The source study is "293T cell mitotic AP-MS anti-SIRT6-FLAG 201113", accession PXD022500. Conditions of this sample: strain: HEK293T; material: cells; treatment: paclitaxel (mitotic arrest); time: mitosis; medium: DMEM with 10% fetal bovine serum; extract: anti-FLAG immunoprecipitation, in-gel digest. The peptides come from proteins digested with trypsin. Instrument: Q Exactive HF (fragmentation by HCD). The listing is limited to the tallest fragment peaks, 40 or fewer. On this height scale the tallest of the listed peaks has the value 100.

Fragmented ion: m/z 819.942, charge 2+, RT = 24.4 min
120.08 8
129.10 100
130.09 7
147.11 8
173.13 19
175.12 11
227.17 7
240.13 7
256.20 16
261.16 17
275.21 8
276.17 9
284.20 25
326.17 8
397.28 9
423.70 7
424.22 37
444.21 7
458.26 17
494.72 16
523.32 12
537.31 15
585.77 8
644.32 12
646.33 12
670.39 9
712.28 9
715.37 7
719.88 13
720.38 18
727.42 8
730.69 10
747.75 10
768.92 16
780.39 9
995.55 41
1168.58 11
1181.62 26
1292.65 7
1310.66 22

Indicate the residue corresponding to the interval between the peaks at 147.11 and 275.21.
Gap 128.10: lysine (K), residue mass 128.09.

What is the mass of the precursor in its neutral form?
Mass (neutral) 1637.869 Da, computed as (m/z − 1.00728) × 2.

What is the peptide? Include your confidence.
  SLKEGEPVEFTFKK: almost certain, 99%

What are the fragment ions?
imm F 120.08; y(1)-H2O+ 129.10; y(1)-NH3+ 130.09; y(1)+ 147.11; a(2)+ 173.13; y(2)+ 275.21; int. EPV 326.17; int. KEGE 444.21; b(4)+ 458.26; y(4)+ 523.32; b(6)+ 644.32; y(5)+ 670.39; y(12)++ 719.88; y(12)++ M+1 720.38; y(8)+ 995.55; y(10)+ 1181.62; y(11)-H2O+ 1292.65; y(11)+ 1310.66

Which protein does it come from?
Protein lin-28 homolog B (LIN28B, Q6ZN17), residues 76 to 89.

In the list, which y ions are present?
y1, y2, y4, y5, y8, y10, y11 and y12.